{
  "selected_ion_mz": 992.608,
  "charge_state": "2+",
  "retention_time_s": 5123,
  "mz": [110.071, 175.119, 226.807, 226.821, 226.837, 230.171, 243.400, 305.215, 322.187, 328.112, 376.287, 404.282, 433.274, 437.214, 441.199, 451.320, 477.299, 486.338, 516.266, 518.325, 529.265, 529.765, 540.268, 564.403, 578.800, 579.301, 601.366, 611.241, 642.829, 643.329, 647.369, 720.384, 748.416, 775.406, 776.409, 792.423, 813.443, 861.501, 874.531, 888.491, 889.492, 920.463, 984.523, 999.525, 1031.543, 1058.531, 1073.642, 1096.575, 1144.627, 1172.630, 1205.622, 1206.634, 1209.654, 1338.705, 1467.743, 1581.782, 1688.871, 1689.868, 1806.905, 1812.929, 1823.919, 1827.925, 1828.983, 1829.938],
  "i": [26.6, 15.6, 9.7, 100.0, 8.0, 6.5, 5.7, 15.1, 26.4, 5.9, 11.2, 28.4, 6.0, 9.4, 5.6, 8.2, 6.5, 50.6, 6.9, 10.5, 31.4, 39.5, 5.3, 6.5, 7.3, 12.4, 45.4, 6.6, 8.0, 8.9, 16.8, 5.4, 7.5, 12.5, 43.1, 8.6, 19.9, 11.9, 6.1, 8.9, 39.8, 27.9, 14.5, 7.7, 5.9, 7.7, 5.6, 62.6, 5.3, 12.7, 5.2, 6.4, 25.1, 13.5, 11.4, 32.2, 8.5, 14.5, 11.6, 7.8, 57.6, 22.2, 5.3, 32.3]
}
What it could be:
1. (tmtpro)-QSGILAAAGIYALK(tmtpro) (good, 90%)
Elemental formula: C79[13C]14H156N18[15N]4O24
Monoisotopic mass: 1983.2014 Da
Bond coverage: 4 of 13
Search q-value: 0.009
Order not fixed by the main ion series: S2-A6, A7-A12
Peaks accounted for: 451.320 (y1); 564.403 (y2); 433.274 (b1); 874.531 (b6); 305.215 (cleaved tag)
Another precursor seems to contribute: (tmtpro)-VNEELPWPDDLVVR, charge 2, m/z 993.04; its peaks: 175.119 (y1); 486.338 (y4); 518.325 (b2); 601.366 (y5); 647.369 (b3); 776.409 (b4); 813.443 (y7); 889.492 (b5); 999.525 (y8); 1096.575 (y9); 1172.630 (b7); 1209.654 (y10); 1338.705 (y11); 1467.743 (y12); 1581.782 (y13)

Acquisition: Digestion protease: trypsin. Mass spectrometer used: Orbitrap Fusion Lumos.